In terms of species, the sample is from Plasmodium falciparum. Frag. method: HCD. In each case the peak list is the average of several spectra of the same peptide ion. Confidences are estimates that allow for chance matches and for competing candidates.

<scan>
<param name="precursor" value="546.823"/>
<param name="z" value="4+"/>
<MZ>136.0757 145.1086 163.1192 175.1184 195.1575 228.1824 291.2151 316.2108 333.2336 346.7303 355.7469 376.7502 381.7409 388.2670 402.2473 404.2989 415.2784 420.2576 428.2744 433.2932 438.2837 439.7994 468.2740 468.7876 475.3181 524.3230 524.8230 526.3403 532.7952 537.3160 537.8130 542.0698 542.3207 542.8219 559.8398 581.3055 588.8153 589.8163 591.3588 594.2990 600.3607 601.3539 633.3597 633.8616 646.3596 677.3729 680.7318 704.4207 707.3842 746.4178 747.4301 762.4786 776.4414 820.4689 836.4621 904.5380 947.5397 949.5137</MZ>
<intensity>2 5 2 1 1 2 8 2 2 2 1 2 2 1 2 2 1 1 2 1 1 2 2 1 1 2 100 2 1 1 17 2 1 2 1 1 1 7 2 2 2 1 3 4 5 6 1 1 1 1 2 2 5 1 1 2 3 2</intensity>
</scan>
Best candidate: [+144.1021]-K[+144.1021]LYSLINENEK[+144.1021]EK[+144.1021]
ID confidence: confident, 99%
PTMs: an iTRAQ 4-plex tag on the N-terminus, an iTRAQ 4-plex tag on K1, an iTRAQ 4-plex tag on K11 and an iTRAQ 4-plex tag on K13
Formula: C87[13C]12H166N22[15N]4O28
Cleavages seen: 8 of 12
Residues the ladder does not order: K1-Y3, S4-L5, N9-E10
Assigned peaks: [(291.2151, "y1"), (589.8163, "y7++"), (646.3596, "y8++"), (145.1086, "tag ion"), (947.5397, "b12++"), (136.0757, "immonium Y"), (381.7409, "b4-H2O++"), (402.2473, "y2-H2O"), (468.2740, "y5++"), (762.4786, "b4-H2O"), (346.7303, "y3++"), (542.3207, "parent-H2O++++"), (532.7952, "y6++"), (420.2576, "y2"), (438.2837, "b5-H2O++"), (746.4178, "y10++"), (581.3055, "y7-NH3++")]